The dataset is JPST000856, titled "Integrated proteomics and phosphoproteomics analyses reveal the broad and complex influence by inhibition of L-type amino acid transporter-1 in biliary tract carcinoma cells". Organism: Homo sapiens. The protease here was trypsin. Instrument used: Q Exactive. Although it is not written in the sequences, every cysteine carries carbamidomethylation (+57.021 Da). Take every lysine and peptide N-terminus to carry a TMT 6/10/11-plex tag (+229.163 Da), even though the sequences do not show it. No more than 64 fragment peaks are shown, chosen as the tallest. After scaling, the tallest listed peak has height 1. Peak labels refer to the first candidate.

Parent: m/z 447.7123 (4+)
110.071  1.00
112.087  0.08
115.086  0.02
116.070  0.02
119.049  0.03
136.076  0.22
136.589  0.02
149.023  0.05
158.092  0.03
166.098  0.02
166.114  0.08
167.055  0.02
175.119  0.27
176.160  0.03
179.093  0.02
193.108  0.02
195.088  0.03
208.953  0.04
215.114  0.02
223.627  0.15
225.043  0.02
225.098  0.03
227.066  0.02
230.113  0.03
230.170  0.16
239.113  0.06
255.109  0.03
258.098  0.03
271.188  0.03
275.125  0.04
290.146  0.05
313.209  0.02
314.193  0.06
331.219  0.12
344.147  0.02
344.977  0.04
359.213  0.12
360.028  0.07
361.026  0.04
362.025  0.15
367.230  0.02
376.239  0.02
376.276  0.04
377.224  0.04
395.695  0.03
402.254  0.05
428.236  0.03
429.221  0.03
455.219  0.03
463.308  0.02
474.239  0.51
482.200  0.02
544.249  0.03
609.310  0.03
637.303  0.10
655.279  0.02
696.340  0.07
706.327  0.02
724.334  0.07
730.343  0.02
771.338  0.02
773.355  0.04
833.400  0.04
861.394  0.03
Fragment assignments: 175.119: y1; 331.219: y2; 166.114: y2(2+); 223.627: y3(2+); 395.695: y6(2+); 359.213: b1; 474.239: b2; 637.303: b3; 724.334: b4; 861.394: b5; 158.092: y1-NH3; 313.209: y2-H2O; 314.193: y2-NH3; 428.236: y3-H2O; 429.221: y3-NH3; 215.114: y3-NH3(2+); 544.249: y4-NH3; 773.355: y6-NH3; 455.219: y7-H2O(2+); 706.327: b4-H2O; 609.310: a3; 696.340: a4; 833.400: a5; 225.098: internal-SH; 230.113: internal-TQ; 239.113: internal-HT; 275.125: internal-HH; 482.200: internal-HTQD; 110.071: Imm-H; 112.087: Imm-R-NH3; 136.076: Imm-Y; 230.170: tag ion
Peptide candidates:
- EN(+0.98)YSHHTQDDRR	very strong, 99%
Modified residues: deamidation on N2
Formula: C70[13C]4H111N24[15N]O27
Calculated monoisotopic mass: 1786.8186 Da
Precursor mass error: +0.8 ppm
Matched intensity: 76%
Bond coverage: 9 of 11
Species: Homo sapiens
Measured neutral mass: 1786.820 Da
Order not fixed by the main ion series: T7-D9